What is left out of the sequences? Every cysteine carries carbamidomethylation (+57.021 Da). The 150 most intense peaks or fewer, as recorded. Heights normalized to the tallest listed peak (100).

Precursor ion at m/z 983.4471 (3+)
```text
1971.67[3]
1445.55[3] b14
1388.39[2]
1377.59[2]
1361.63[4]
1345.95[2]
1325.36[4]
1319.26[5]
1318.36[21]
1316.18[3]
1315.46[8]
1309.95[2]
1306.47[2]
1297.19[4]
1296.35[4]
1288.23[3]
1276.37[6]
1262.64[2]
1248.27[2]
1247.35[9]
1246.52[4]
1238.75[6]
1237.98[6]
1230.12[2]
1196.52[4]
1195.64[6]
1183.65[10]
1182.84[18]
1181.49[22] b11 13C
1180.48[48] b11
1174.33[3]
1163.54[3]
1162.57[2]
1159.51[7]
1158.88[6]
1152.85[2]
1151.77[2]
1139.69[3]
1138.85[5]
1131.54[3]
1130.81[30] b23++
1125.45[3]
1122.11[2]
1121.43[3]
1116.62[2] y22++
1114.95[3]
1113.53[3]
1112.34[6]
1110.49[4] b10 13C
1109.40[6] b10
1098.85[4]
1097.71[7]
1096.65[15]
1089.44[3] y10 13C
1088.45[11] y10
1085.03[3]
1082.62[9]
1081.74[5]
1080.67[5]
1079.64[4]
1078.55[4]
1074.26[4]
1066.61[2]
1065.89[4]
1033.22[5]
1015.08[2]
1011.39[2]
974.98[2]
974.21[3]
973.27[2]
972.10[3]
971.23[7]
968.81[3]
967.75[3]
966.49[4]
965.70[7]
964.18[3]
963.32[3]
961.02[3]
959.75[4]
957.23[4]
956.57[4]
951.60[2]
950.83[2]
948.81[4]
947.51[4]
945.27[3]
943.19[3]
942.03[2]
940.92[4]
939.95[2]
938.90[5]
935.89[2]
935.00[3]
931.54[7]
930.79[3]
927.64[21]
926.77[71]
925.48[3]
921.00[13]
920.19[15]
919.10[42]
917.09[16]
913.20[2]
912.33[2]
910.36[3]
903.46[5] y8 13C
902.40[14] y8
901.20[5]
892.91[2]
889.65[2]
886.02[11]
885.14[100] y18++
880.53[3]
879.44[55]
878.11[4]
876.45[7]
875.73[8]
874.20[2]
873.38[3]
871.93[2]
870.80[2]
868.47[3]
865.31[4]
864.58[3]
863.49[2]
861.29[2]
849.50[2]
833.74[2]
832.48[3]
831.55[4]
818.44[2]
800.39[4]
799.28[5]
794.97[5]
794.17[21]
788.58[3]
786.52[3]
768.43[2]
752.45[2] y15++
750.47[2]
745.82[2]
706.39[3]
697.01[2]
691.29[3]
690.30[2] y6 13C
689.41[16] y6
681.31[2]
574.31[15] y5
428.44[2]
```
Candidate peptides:
* GFDPGQDTYQAPPADGSGVSVNVDPNSTR (high)
Mods: none; Monoisotopic mass: 2947.3220 Da; Precursor mass error: -0.9 ppm; Share of listed intensity explained: 27%; Backbone bonds with an ion: 8 of 28; Order not fixed by the main ion series: G1-D7, T8-Q10, P12-A14, D15-V19, S20-V21, N22-V23, P25-R29

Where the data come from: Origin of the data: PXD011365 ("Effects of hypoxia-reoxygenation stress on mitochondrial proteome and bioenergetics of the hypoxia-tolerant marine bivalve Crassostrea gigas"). The sample derives from Magallana gigas. Peptides were produced with trypsin as the protease. Fragment tolerance: 0.5 m/z.